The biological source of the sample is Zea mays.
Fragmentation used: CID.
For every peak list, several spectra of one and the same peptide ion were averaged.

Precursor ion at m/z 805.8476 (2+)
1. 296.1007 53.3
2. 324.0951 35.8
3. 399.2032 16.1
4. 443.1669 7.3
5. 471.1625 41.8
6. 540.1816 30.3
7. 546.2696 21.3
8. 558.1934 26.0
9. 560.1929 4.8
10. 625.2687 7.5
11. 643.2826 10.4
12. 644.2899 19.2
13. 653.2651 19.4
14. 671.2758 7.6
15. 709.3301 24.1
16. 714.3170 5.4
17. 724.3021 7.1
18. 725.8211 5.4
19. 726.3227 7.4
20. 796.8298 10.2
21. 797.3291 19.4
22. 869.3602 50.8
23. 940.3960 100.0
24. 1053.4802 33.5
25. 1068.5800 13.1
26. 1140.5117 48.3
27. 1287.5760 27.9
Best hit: C(cam)YFSIAC(cam)YFHSR
Confidence: confident
Elemental formula: C73H99N19O19S2
Share of listed intensity explained: 95%
Cleavages seen: 9 of 11
Fragment matches:
- 296.10: a(2)
- 324.10: b(2)
- 399.20: y(3)
- 443.17: a(3)
- 471.16: b(3)
- 540.18: b(4)-H2O
- 546.27: y(4)
- 558.19: b(4)
- 643.28: a(5)
- 644.29: y(10)^2+
- 653.27: b(5)-H2O
- 671.28: b(5)
- 709.33: y(5)
- 724.30: b(6)-H2O
- 725.82: y(11)^2+
- 726.32: y(11)^2+ iso1
- 796.83: parent-H2O^2+
- 797.33: parent-NH3^2+
- 869.36: y(6)
- 940.40: y(7)
- 1053.48: y(8)
- 1140.51: y(9)
- 1287.58: y(10)